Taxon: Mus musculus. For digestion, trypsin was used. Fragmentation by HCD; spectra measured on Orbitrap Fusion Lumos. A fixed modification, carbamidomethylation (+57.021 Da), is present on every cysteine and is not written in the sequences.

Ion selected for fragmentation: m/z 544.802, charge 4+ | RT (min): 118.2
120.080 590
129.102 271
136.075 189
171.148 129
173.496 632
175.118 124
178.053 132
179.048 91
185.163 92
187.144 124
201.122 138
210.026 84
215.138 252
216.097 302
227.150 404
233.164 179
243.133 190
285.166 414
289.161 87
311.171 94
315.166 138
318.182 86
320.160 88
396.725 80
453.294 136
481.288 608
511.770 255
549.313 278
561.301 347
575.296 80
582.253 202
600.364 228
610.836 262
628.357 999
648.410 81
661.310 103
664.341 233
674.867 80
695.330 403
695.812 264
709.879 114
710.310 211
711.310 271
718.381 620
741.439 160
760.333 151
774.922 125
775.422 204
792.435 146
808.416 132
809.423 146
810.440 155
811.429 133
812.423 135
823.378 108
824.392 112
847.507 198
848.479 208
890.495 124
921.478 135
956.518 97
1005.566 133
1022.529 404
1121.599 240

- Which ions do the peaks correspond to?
  y1 +R 175.118
y2 +N 289.161
y4 +FL 549.313
y5 +D 664.341
y6 +K 792.435
y6²⁺ 396.725
y7 +E 921.478
y8 +T 1022.529
y8²⁺ 511.770
y9 +V 1121.599
y9²⁺ 561.301
y10²⁺ +V 610.836
y11²⁺ +Q 674.867
y12²⁺ +S 718.381
y13²⁺ +I 774.922
b2 +RQ 285.166
b4 +PV 481.288
b5 +F 628.357
b6 +I 741.439
a4 453.294
a5 600.364
internal IS 201.122
internal SQ 216.097
internal SQV 315.166
imm. F 120.080
y13²⁺ 13C 775.422

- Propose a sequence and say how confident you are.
  RQPVFISQVVTEKDFLNR
ID confidence: confident
Also possible: none in contention

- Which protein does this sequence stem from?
  Protein transport protein Sec31A (Sec31a, Q3UPL0), residues 423 to 440.